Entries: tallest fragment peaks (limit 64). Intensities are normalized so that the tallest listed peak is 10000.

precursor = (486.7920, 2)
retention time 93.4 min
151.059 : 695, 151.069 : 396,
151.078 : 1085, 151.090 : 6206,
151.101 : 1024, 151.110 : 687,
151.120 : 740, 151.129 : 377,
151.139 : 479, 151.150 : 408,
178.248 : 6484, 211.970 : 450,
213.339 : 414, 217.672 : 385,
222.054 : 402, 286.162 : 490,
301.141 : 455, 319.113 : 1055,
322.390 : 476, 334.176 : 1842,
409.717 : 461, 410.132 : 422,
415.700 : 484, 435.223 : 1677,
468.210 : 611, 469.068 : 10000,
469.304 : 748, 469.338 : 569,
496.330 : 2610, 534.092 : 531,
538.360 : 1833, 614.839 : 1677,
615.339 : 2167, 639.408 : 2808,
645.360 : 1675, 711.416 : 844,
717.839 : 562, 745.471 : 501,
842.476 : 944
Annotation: {"y3": 334.176, "y4": 435.223, "b5": 538.360, "b6": 639.408, "y6": 645.360}
What it could be:
* ITIPITPAF | probable, 90%
Modifications: none
Intensity explained: 18%
Backbone bonds with an ion: 3 of 8
From protein: Sterile alpha motif domain-containing protein 9 (SAMD9, Q5K651)
Location: 1549-1557
Species: Homo sapiens

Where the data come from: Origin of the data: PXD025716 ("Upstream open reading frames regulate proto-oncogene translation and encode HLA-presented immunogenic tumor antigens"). Source species: Homo sapiens. Conditions of this sample: material: CD34-enriched hematopoietic progenitor cells from mobilized blood; clinical group: benign (no hematological malignancy); extract: HLA class I peptides (W6/32 immunoaffinity); method: nano-LC-MS/MS, Orbitrap Fusion Lumos, CID, positive. Was there a digestion step? No, the peptides were measured without protease treatment. MS/MS fragmentation: CID.